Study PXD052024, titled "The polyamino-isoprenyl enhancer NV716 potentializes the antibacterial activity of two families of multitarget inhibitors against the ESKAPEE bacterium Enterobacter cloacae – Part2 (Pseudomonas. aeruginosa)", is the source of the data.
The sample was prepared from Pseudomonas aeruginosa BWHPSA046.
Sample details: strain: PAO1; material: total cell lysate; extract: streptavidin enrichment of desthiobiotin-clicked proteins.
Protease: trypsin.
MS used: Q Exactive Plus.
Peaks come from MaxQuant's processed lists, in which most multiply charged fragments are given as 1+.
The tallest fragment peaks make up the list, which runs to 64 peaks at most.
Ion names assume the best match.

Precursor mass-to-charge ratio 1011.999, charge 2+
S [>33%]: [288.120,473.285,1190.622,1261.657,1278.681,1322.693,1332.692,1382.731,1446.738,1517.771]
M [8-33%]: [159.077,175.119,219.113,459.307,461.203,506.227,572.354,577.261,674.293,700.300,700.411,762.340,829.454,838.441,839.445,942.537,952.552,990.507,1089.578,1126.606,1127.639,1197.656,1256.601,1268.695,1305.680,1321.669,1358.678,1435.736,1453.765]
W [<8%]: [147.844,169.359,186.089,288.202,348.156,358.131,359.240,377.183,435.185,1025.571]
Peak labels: 1261.66 = y(11); 1190.62 = y(10); 1446.74 = y(13); 1332.69 = y(12); 1517.77 = y(14); 288.12 = b(3); 473.29 = y(4); 1382.73 = y(13)-CH4SO; 1268.70 = y(12)-CH4SO; 1197.66 = y(11)-CH4SO; 700.41 = y(6); 829.45 = y(7); 175.12 = y(1); 1453.77 = y(14)-CH4SO; 942.54 = y(8); 159.08 = b(2); 762.34 = b(8); 1089.58 = y(9); 506.23 = b(5); 572.35 = y(5); 219.11 = internal FA; 577.26 = b(6); 288.20 = y(2); 435.19 = b(4); 1025.57 = y(9)-CH4SO; 359.24 = y(3); 348.16 = internal AEF; 186.09 = internal AN
Plausible peptides:
- SAEFAANAATM(+15.99)LEQVNALR [0.99]
Modifications: oxidation on M11 | Explained intensity: 65% | Bonds covered: 17 of 18 | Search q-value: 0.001 | Neutral mass: 2021.983 Da | Residues whose order the peaks leave open: S1-A2